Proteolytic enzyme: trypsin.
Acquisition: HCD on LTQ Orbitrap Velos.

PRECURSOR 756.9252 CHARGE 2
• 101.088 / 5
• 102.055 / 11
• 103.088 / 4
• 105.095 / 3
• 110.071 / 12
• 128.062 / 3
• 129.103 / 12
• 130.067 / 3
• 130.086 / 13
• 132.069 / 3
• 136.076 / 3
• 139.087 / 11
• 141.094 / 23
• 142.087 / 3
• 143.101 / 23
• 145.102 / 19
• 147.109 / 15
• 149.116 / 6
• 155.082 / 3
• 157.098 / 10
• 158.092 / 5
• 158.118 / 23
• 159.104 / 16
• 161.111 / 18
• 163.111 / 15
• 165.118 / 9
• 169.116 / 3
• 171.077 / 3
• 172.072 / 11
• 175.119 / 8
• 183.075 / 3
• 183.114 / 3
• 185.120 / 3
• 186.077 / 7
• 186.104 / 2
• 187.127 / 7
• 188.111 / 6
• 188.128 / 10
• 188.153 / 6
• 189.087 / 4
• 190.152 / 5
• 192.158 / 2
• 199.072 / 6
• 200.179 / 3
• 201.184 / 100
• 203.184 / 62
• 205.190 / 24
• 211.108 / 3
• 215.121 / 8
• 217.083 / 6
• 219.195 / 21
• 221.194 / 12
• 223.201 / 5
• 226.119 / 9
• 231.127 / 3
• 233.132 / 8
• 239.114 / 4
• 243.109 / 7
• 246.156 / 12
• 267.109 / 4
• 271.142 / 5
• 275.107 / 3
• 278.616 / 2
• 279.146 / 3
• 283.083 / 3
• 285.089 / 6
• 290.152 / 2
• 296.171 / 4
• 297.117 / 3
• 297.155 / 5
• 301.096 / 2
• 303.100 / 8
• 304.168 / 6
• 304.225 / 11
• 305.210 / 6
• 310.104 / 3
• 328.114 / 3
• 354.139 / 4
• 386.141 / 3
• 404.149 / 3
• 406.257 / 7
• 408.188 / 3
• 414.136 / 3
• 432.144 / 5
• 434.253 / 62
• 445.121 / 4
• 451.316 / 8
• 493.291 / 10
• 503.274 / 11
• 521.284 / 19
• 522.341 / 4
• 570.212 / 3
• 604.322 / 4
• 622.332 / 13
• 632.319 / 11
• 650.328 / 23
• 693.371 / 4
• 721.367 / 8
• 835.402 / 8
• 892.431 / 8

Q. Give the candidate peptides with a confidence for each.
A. [+304.2054]-ESEANGVAK[+304.2054] (prob. 0.99)

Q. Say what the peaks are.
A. 102.055 is immonium E; 243.109 is internal ANG; 271.142 is internal NGV; 305.210 is intact tag; 406.257 is a1; 434.253 is b1; 451.316 is y1; 493.291 is a2; 503.274 is b2-H2O; 521.284 is b2; 622.332 is a3; 632.319 is b3-H2O; 650.328 is b3; 693.371 is a4; 721.367 is b4; 835.402 is b5; 892.431 is b6

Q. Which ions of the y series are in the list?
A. y1.

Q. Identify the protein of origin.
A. Signal transducer and activator of transcription 1 (Stat1, A0A0G2JX93, Rattus norvegicus), residues 625 to 633 (shared; other genes: 1).

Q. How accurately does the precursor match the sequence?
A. m/z (calc) = 756.9275; error = -3.1 ppm.